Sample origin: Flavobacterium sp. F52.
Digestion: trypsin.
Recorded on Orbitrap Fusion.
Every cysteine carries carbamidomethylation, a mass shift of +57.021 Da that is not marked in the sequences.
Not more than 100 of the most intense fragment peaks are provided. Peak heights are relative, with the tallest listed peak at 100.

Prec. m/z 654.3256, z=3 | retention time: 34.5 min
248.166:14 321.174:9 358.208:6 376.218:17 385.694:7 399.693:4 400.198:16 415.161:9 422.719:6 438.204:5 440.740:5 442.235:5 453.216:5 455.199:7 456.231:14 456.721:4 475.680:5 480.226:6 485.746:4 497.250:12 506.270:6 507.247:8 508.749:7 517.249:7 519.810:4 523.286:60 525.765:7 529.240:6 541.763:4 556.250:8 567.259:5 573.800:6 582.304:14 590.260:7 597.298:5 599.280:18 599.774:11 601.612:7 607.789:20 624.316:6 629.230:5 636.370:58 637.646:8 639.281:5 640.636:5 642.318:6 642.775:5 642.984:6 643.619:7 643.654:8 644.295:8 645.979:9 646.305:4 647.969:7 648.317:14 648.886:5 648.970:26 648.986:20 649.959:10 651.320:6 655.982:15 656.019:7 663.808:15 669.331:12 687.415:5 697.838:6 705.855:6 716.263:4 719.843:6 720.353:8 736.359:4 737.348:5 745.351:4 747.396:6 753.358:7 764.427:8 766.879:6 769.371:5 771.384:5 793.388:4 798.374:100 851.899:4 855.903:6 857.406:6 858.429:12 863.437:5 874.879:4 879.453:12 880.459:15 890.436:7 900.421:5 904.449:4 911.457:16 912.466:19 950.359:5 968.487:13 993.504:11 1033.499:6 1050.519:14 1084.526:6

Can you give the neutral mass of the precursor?
The neutral mass is 1959.955 Da, from (m/z − 1.00728) × 3.

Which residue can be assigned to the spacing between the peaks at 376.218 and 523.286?
A residue mass of 147.068, that of phenylalanine (F), matches the observed gap of 147.068.

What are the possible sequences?
GPHYTLEIGNDQIFQTK
Estimated probability: 0.99

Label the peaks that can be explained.
358.21: y3-H2O
376.22: y3
399.69: b7^2+
455.20: b4
456.23: b8^2+
497.25: y8^2+
517.25: y9-NH3^2+
523.29: y4
525.77: y9^2+
541.76: b10^2+
556.25: b5
573.80: y10-NH3^2+
582.30: y10^2+
599.28: b11^2+
636.37: y5
648.32: parent-H2O^3+
651.32: b6-H2O
669.33: b6
719.84: b13^2+
747.40: y6-NH3
764.43: y6
793.39: b14^2+
798.37: b7
857.41: b15^2+
879.45: y7
911.46: b8
968.49: b9
993.50: y8
1033.50: y9-NH3
1050.52: y9